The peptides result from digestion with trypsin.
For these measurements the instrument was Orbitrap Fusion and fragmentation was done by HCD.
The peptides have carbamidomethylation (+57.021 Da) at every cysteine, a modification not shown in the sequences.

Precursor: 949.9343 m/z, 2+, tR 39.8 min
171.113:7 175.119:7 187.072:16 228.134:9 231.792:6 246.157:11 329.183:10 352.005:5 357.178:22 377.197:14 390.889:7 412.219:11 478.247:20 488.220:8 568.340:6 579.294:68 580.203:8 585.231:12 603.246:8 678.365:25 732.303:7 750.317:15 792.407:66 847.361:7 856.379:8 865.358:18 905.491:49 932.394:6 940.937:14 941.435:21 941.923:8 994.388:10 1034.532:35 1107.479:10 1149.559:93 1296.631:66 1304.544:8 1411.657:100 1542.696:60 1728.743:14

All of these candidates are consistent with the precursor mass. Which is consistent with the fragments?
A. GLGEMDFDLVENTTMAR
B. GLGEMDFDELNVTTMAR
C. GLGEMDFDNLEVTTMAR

The answer is B, GLGEMDFDELNVTTMAR. Counting the matched b and y ions gives 17 for A, 21 for B and 18 for C.

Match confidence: secure
Fragment ions: 171.113 b2; 175.119 y1; 187.072 internal GE; 228.134 b3; 246.157 y2; 329.183 a4; 357.178 b4; 377.197 y3; 478.247 y4; 488.220 b5; 579.294 y5; 585.231 b6-H2O; 603.246 b6; 678.365 y6; 732.303 b7-H2O; 750.317 b7; 792.407 y7; 856.379 y15-NH3++; 905.491 y8; 940.937 parent-H2O++; 941.435 parent-NH3++; 994.388 b9; 1034.532 y9; 1107.479 b10; 1149.559 y10; 1296.631 y11; 1411.657 y12; 1542.696 y13